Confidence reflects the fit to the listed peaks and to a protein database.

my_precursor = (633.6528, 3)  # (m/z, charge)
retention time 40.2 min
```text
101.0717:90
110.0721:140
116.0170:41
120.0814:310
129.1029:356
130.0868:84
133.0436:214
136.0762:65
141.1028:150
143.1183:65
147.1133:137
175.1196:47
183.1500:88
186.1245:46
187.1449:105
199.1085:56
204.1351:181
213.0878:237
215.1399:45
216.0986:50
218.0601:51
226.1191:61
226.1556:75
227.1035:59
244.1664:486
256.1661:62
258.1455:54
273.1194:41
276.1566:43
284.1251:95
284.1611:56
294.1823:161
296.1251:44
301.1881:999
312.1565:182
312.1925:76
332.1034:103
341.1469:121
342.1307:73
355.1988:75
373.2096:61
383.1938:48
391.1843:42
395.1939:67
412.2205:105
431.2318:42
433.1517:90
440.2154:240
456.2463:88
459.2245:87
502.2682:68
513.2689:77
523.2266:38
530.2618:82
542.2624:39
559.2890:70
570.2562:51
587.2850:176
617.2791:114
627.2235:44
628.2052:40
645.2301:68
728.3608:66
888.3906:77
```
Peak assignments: none made
Ranked matches: unassigned

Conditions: organism=Equus caballus. Sample details: material: synovial fluid; extract: native (no depletion). Enzyme used for proteolysis: trypsin. The measurements were made on Q Exactive.